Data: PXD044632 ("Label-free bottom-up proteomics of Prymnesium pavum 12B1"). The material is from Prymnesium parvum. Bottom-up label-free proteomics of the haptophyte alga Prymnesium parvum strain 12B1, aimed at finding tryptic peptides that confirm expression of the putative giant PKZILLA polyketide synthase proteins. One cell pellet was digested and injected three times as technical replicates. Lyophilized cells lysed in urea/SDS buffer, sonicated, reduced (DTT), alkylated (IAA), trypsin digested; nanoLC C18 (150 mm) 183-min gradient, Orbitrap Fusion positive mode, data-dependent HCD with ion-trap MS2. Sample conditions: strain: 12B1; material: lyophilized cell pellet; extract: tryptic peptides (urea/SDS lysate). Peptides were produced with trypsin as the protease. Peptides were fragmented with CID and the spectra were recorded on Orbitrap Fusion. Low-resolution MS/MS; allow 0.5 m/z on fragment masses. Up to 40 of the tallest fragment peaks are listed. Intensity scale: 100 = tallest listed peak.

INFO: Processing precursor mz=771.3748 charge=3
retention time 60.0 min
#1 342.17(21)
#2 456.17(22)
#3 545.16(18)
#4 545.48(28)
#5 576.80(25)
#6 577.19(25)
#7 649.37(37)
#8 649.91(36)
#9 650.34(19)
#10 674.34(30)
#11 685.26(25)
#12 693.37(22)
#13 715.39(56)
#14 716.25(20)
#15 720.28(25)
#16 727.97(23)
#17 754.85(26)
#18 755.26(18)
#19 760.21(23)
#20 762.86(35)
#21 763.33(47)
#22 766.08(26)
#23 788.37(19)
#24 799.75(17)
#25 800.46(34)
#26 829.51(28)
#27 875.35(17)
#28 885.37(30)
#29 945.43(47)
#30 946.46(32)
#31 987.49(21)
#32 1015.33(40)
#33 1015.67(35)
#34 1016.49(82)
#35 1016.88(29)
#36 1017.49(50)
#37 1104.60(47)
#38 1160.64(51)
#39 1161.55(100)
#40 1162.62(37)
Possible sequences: {"SRPTTGDNSVHGSASALEGLAER": 0.99}
Formula: C93H154N32O37
Monoisotopic mass: 2311.1153 Da
Backbone bonds with an ion: 11 of 22
Species: Prymnesium parvum
Precursor neutral mass: 2311.103 Da
Order taken from the database: S1-T5, G6-D7, S9-V10, G12-S13, G19-R23
Identified fragments:
#1 342.17(21) <n/a>
#2 456.17(22) <n/a>
#3 545.16(18) <n/a>
#4 545.48(28) <y5>
#5 576.80(25) <b11++>
#6 577.19(25) <n/a>
#7 649.37(37) <n/a>
#8 649.91(36) <n/a>
#9 650.34(19) <n/a>
#10 674.34(30) <y6>
#11 685.26(25) <n/a>
#12 693.37(22) <n/a>
#13 715.39(56) <b7>
#14 716.25(20) <b7 isotope>
#15 720.28(25) <n/a>
#16 727.97(23) <b15++>
#17 754.85(26) <b16-NH3++ or b16-H2O++>
#18 755.26(18) <n/a>
#19 760.21(23) <n/a>
#20 762.86(35) <n/a>
#21 763.33(47) <b16++>
#22 766.08(26) <n/a>
#23 788.37(19) <n/a>
#24 799.75(17) <y16++>
#25 800.46(34) <n/a>
#26 829.51(28) <b8>
#27 875.35(17) <n/a>
#28 885.37(30) <y18++>
#29 945.43(47) <y9>
#30 946.46(32) <y9 isotope>
#31 987.49(21) <a10>
#32 1015.33(40) <b10>
#33 1015.67(35) <n/a>
#34 1016.49(82) <y10>
#35 1016.88(29) <n/a>
#36 1017.49(50) <n/a>
#37 1104.60(47) <n/a>
#38 1160.64(51) <y12>
#39 1161.55(100) <n/a>
#40 1162.62(37) <n/a>